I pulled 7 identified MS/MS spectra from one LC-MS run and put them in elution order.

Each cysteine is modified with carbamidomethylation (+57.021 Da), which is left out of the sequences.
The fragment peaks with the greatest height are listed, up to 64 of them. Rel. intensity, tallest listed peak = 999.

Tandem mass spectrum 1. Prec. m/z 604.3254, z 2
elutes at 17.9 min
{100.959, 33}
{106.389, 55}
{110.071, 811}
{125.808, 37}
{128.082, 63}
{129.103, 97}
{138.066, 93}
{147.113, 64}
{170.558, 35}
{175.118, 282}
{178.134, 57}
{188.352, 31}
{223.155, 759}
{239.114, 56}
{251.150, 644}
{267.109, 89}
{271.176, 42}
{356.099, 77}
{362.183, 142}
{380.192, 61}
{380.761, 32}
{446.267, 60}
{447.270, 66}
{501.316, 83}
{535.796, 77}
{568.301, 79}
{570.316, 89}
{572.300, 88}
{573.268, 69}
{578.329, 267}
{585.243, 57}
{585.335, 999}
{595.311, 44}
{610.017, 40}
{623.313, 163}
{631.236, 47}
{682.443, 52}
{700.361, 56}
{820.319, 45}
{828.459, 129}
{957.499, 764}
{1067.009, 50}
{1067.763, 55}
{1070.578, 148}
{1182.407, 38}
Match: HIEKDPALER, confident, 99%
Molecular formula: C52H86N16O17
Explained intensity: 71%
Backbone bonds with an ion: 6 of 9
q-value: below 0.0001
Marked peaks: y1 = 175.118, y5 = 585.335, y6 = 700.361, y7 = 828.459, y8 = 957.499, y9 = 1070.578, y9 2+ = 535.796, b2 = 251.150, b3 = 380.192, b5 = 623.313, b3-H2O = 362.183, a2 = 223.155, immonium H = 110.071

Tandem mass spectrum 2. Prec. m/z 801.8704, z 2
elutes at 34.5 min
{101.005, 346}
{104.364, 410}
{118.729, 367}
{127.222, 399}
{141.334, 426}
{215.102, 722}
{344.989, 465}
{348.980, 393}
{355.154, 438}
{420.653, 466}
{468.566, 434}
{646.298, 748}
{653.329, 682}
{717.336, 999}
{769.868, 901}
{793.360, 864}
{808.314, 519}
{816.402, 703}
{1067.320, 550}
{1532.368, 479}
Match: VDASNNWVAHNM(+15.99)TK, probable, 90%
Molecular formula: C67H103N21O23S
Explained intensity: 44%
Backbone bonds with an ion: 4 of 13
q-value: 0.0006
Marked peaks: y5 = 646.298, y6 = 717.336, y7 = 816.402, b2 = 215.102, parent-CH4SO 2+ = 769.868, parent-NH3 2+ = 793.360

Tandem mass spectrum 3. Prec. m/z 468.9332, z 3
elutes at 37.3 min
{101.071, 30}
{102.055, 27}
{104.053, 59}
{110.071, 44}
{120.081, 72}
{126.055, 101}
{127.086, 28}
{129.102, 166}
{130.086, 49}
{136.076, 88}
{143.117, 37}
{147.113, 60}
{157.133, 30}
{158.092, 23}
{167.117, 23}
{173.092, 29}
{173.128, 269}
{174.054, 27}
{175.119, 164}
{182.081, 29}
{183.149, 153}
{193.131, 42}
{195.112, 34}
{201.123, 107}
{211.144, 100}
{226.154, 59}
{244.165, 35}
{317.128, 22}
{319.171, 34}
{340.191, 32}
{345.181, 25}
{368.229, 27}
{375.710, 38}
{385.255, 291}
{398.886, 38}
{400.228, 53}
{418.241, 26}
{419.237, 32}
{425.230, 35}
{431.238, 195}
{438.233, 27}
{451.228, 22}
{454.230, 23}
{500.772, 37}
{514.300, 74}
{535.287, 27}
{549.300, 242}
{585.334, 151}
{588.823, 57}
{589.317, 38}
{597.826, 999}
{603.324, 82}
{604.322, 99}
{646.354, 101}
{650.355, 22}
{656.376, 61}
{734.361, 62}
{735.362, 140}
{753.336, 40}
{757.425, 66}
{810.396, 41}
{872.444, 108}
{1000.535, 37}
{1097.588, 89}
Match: IPPPKDTAAEPLR, confident, 99%
Molecular formula: C63H105N17O19
Explained intensity: 62%
Backbone bonds with an ion: 11 of 12
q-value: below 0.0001
Protein: Translation factor GUF1 homolog, chloroplastic (Mp_7g18810, A0AAF6C177)
Position in protein: 305-317
Marked peaks: y1 = 175.119, y3 = 385.255, y3 2+ = 193.131, y4 = 514.300, y5 = 585.334, y6 = 656.376, y7 = 757.425, y8 = 872.444, y9 = 1000.535, y9 2+ = 500.772, y10 = 1097.588, y10 2+ = 549.300, y11 2+ = 597.826, y11 3+ = 398.886, y12 2+ = 646.354, y12 3+ = 431.238, b2 = 211.144, y1-NH3 = 158.092, y3-NH3 = 368.229, y11-H2O 2+ = 588.823, y11-NH3 2+ = 589.317, a2 = 183.149, int. PP-CO = 167.117, int. TA = 173.092, int. PP = 195.112, int. PK = 226.154, int. PPKD = 438.233, int. PPPKD = 535.287, immonium E = 102.055

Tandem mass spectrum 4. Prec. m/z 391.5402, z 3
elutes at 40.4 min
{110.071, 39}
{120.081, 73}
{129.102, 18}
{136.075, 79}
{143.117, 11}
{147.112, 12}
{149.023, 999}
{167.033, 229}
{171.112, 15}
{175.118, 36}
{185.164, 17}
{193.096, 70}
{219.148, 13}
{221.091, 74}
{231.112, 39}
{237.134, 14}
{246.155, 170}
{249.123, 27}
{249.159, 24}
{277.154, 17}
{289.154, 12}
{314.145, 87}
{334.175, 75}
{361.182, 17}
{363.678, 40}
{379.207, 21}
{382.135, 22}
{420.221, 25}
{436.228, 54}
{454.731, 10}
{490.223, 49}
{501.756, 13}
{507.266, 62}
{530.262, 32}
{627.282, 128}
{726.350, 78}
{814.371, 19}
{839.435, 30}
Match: IGYLVHEDAR, confident, 99%
Molecular formula: C52H81N15O16
Explained intensity: 34%
Backbone bonds with an ion: 9 of 9
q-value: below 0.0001
Marked peaks: y1 = 175.118, y2 = 246.155, y3 = 361.182, y4 = 490.223, y5 = 627.282, y5 2+ = 314.145, y6 = 726.350, y6 2+ = 363.678, y7 = 839.435, y7 2+ = 420.221, y8 2+ = 501.756, y9 2+ = 530.262, b2 = 171.112, b3 = 334.175, a2 = 143.117, int. HED = 382.135, immonium H = 110.071, immonium Y = 136.075

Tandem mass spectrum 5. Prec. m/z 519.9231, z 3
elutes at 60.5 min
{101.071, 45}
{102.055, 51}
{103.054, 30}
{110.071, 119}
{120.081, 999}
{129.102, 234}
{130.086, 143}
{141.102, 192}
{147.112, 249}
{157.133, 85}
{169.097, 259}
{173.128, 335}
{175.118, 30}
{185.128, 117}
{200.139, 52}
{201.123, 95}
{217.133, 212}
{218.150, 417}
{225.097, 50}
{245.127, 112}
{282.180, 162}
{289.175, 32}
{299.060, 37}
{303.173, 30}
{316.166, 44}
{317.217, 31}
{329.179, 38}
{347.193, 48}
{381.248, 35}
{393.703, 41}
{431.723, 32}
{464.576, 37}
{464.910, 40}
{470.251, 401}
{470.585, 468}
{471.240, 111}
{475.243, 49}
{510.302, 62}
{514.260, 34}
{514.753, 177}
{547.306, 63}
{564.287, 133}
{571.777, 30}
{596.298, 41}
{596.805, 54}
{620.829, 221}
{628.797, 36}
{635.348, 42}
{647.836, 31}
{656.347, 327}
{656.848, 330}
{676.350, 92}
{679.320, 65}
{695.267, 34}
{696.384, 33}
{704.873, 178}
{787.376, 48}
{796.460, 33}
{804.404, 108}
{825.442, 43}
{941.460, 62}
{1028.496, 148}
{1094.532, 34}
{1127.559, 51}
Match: SLTNDWEEHLSVK, probable, 90%
Molecular formula: C68H104N18O24
Explained intensity: 17%
Backbone bonds with an ion: 5 of 12
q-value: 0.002
Protein: Histidine kinase/HSP90-like ATPase domain-containing protein (AXG93_900s1100, A0A176W231)
Position in protein: 312-324
Marked peaks: y1 = 147.112, y8 2+ = 514.260, y9 2+ = 571.777, y10 2+ = 628.797, y11 2+ = 679.320, b2 = 201.123, y1-H2O = 129.102, y1-NH3 = 130.086, a2 = 173.128, immonium E = 102.055, immonium H = 110.071
Apparently also in the isolation window: FPALVSHQESLEAK (3+, m/z 519.28): y2 = 218.150, b2 = 245.127, b3 = 316.166, y3 = 347.193, y5 = 547.306, y6 = 676.350, y7 = 804.404, y8 = 941.460, y9 = 1028.496, y10 = 1127.559

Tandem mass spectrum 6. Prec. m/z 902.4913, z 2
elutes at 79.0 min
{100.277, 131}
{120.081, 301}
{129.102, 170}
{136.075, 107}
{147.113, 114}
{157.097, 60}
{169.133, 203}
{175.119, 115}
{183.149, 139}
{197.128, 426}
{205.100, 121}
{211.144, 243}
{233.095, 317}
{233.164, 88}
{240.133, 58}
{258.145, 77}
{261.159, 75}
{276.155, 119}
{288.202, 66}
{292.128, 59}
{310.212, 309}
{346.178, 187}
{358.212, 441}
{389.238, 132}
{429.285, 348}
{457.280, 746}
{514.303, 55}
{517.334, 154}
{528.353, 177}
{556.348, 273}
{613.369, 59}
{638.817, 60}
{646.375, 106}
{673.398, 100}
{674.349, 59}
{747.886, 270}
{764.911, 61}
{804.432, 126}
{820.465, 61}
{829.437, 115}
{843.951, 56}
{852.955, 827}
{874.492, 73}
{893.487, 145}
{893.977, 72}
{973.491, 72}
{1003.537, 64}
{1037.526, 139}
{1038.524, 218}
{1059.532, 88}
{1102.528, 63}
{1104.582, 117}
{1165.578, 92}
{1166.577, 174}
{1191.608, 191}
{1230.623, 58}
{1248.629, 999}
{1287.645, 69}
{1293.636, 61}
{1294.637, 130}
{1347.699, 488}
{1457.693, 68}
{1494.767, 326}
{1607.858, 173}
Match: VPLFVGSTEEVEKLEK, confident, 99%
Molecular formula: C82H134N18O27
Explained intensity: 79%
Backbone bonds with an ion: 15 of 15
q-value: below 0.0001
Protein: fructose-bisphosphatase (AXG93_2015s1180, A0A176W444)
Position in protein: 412-427
Marked peaks: y1 = 147.113, y2 = 276.155, y3 = 389.238, y4 = 517.334, y5 = 646.375, y7 = 874.492, y8 = 1003.537, y9 = 1104.582, y10 = 1191.608, y11 = 1248.629, y12 = 1347.699, y12 2+ = 674.349, y13 = 1494.767, y13 2+ = 747.886, y14 = 1607.858, y14 2+ = 804.432, y15 2+ = 852.955, b2 = 197.128, b3 = 310.212, b4 = 457.280, b5 = 556.348, b6 = 613.369, b10 = 1059.532, b12 = 1287.645, b14 2+ = 764.911, b15 2+ = 829.437, y1-H2O = 129.102, y2-H2O = 258.145, y11-H2O = 1230.623, y15-H2O 2+ = 843.951, a2 = 169.133, a4 = 429.285, a5 = 528.353, parent-H2O 2+ = 893.487, parent-NH3 2+ = 893.977, int. VG = 157.097, int. PL-CO = 183.149, int. PL = 211.144, int. LF-CO = 233.164, int. LF = 261.159, int. PLF = 358.212, int. PLFVG = 514.303, immonium F = 120.081
Apparently also in the isolation window: TMLYQQGCFGGATVLR (2+, m/z 901.44): y1 = 175.119, b2 = 233.095, y2 = 288.202, b3 = 346.178, y7 = 673.398, y8 = 820.465, y11 = 1165.578, y12 = 1293.636

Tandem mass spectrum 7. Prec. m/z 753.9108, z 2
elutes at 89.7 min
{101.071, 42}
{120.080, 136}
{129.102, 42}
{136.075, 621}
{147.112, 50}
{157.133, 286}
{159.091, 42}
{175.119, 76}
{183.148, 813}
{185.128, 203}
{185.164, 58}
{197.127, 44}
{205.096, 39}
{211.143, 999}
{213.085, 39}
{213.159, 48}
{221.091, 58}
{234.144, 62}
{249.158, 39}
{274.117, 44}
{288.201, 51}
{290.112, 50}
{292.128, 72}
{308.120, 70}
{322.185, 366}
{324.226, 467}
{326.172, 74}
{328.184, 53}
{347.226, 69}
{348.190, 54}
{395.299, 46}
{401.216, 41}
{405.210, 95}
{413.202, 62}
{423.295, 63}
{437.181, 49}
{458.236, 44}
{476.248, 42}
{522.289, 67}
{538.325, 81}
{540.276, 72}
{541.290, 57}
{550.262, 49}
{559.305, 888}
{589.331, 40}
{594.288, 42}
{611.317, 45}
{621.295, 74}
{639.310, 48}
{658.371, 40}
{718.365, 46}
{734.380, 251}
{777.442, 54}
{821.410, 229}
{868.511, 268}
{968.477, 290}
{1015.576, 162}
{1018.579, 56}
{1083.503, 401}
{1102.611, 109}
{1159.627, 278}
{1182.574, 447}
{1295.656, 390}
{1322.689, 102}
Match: ALYGSFLPVPDLSK, confident, 99%
Molecular formula: C72H111N15O20
Explained intensity: 43%
Backbone bonds with an ion: 10 of 13
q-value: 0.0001
Protein: Urease (MARPO_0026s0042, A0A2R6XAR1)
Position in protein: 110-123
Marked peaks: y1 = 147.112, y2 = 234.144, y3 = 347.226, y5 = 559.305, y6 = 658.371, y8 = 868.511, y9 = 1015.576, y10 = 1102.611, y11 = 1159.627, y12 = 1322.689, b2 = 185.128, b3 = 348.190, b4 = 405.210, b6 = 639.310, y1-H2O = 129.102, y5-H2O = 541.290, b6-H2O = 621.295, b7-H2O = 734.380, a2 = 157.133, a6 = 611.317, int. GSF-H2O = 274.117, int. YGS-H2O = 290.112, int. GSF = 292.128, int. YGS = 308.120, int. PDL = 326.172, int. PDLS = 413.202, int. PVPDL = 522.289, immonium F = 120.080, immonium Y = 136.075

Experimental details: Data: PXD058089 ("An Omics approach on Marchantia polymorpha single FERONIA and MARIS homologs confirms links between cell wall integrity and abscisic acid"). Species of origin: Marchantia polymorpha. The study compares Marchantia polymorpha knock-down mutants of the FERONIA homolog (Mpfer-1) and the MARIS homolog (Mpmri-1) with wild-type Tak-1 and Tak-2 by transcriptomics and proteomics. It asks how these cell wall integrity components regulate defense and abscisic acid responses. Recorded for this sample: run type: fraction series; material: thallus with rhizoids; pooled conditions: Tak-1, Tak-2, Mpfer-1, Mpmri-1; extract: strong cation exchange fractionation; fraction: SCX fraction 8. Proteins were digested with trypsin. For these measurements the instrument was Q Exactive Plus and fragmentation was done by HCD.